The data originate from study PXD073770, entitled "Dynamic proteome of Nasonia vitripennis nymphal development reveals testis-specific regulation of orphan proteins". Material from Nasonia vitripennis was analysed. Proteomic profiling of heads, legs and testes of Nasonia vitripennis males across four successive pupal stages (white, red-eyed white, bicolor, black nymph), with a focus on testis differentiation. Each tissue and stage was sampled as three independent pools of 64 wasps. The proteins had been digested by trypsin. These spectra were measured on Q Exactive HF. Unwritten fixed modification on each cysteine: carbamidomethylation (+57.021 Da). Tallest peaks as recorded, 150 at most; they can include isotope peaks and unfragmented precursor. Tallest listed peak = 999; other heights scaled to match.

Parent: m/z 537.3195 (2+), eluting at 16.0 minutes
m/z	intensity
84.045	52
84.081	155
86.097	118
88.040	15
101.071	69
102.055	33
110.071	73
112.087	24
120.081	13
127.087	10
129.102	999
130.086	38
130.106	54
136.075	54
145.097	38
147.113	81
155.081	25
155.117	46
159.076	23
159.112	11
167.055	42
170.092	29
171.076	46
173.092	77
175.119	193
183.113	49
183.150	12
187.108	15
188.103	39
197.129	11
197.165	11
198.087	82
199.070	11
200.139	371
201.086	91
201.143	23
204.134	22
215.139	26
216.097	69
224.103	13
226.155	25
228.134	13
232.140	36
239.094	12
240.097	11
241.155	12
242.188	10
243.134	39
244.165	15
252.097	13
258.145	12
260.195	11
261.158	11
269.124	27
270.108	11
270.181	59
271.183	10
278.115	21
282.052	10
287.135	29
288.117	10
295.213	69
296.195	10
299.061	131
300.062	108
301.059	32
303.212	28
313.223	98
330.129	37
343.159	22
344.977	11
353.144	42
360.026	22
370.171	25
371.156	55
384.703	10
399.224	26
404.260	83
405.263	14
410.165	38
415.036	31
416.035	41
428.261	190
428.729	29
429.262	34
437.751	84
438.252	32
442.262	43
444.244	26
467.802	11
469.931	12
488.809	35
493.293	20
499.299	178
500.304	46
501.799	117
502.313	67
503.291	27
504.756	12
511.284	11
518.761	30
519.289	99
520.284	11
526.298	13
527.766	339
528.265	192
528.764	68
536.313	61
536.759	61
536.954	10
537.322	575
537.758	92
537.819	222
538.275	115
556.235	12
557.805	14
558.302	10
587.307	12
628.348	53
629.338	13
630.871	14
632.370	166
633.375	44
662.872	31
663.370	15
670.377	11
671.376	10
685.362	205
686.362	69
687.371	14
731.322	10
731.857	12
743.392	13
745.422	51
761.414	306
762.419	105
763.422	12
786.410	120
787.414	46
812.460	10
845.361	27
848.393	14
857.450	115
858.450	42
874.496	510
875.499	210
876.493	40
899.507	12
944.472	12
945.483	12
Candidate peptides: {"AKLEIDTKR": 0.99}
Cleavages seen: 8 of 8 | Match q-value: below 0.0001 | From protein: Lamin Dm0 (100122279, A0A7M7GAW3) | Protein positions: 120-128 | Measured neutral mass: 1072.624 Da | Stretches of unproven order: none
Fragment annotation:
874.496: y7
200.139: b2
761.414: y6
875.499: y7 isotope
175.119: y1
632.370: y5
84.081: imm. K-NH3
86.097: imm. L/I
501.799: y8 2+
762.419: y6 isotope
519.289: y4
313.223: b3
437.751: y7 2+
404.260: y3
295.213: b3-H2O
84.045: imm. E-H2O
183.113: b2-NH3
633.375: y5 isotope
442.262: b4
102.055: imm. E
438.252: y7 2+ isotope
303.212: y2
112.087: imm. R-NH3
201.143: b2 isotope
88.040: imm. D
405.263: y3 isotope
899.507: b8
763.422: y6 2nd isotope
670.377: b6
296.195: b3-NH3
671.376: b6 isotope